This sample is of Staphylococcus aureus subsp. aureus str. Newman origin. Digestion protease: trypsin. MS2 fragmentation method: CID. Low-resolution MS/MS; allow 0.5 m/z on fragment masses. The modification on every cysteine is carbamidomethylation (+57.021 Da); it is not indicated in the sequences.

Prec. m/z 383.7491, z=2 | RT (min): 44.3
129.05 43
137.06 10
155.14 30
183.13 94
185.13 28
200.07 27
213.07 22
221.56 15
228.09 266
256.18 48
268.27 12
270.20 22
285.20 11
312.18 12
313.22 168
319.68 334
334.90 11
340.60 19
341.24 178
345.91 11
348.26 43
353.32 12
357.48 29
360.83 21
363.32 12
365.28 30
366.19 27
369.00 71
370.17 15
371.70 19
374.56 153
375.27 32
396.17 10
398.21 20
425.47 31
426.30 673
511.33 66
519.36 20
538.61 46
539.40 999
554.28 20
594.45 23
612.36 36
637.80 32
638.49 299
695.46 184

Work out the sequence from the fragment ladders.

From precursor m/z 383.7491 and charge 2+, the neutral mass comes to 765.484 Da.

y-ion series, C-terminus onward, starting at 19.018 (water plus a proton):
y? 155.14: +136.12 = a stretch of undetermined residues
y? 256.18: +101.04 = T
y? 426.30: +170.12 = a gap that fits A + V, or G + L/I (order open)
y? 539.40: +113.10 = L/I
y? 638.49: +99.09 = V
y? 695.46: +56.97 = G
From: last y ion; to: whole peptide (MH+); difference: 71.03 = A

b series, read from the N-terminus, starting from a proton (1.007):
b? 129.05: +128.04 = a gap that fits K/Q, or A + G (order open)
b? 228.09: +99.04 = V
b? 341.24: +113.15 = L/I
b? 398.21: +56.97 = G
b? 511.33: +113.12 = L/I
b? 612.36: +101.03 = T
Taking water and the last b ion from MH+ leaves 136.12 = a stretch of undetermined residues

Combined: AGVLGLT(136.12 Da). These steps give only the mass of each gap. Any L could be I.

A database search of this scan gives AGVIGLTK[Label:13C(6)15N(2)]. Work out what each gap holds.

K[Label:13C(6)15N(2)] weighs 136.109, for the gap of 136.12.
The peptide's calculated mass is 765.484 Da.

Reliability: near certain
Identified fragments: 129.05 b2 | 155.14 y1 | 200.07 a3 | 228.09 b3 | 256.18 y2 | 270.20 y5++ | 313.22 a4 | 319.68 y6++ | 341.24 b4 | 348.26 y7++ | 374.56 parent-H2O++ | 398.21 b5 | 426.30 y4 | 511.33 b6 | 539.40 y5 | 594.45 b7-H2O | 612.36 b7 | 638.49 y6 | 695.46 y7